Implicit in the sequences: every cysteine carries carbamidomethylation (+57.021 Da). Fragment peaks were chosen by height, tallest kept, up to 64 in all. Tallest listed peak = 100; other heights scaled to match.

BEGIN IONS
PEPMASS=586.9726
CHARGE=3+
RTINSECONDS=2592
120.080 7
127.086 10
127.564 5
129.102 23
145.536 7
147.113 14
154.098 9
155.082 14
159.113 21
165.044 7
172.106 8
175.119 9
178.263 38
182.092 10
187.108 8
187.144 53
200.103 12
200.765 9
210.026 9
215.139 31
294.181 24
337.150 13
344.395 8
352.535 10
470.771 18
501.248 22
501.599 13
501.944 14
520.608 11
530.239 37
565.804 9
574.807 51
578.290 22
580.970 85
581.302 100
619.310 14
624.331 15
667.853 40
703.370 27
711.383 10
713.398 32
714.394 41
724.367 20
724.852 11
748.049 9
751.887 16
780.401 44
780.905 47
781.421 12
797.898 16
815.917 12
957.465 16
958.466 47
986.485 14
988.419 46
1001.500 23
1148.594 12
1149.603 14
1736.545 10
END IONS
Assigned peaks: y1 at 147.113, y2 at 294.181, y9 at 1148.594, y9^2 at 574.807, y10^2 at 624.331, y11^2 at 667.853, y12^2 at 703.370, y13^2 at 751.887, y13^3 at 501.599, y14^2 at 780.401, y14^3 at 520.608, y15^2 at 815.917, b2 at 200.103, y1-H2O at 129.102, b2-H2O at 182.092, b4-NH3 at 337.150, b14-H2O^2 at 724.367, b14-NH3^2 at 724.852, b15-H2O^2 at 797.898, a2 at 172.106, parent-H2O^3 at 580.970, parent-NH3^3 at 581.302, int GP-CO at 127.086, int GP at 155.082, int SV-CO at 159.113, int SV at 187.108, imm(F) at 120.080, y14^2 isotope at 780.905, y9 isotope at 1149.603
Peptide call: QAGPASVPLRTEEEFK (confidence 99%)
Chemical formula: C77H123N21O26; Calculated monoisotopic mass: 1757.8948 Da; Error: +0.7 ppm; Observed mass: 1757.896 Da; Residues the ladder does not order: P8-E14

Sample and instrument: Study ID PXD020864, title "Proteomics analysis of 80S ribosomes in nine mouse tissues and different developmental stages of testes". The origin of the sample is Mus musculus. Sample conditions: material: testis; time: 4 weeks postnatal; extract: 80S ribosome (monosome) proteins. Proteolytic enzyme: trypsin. MS/MS on Orbitrap Fusion Lumos, fragmentation by HCD.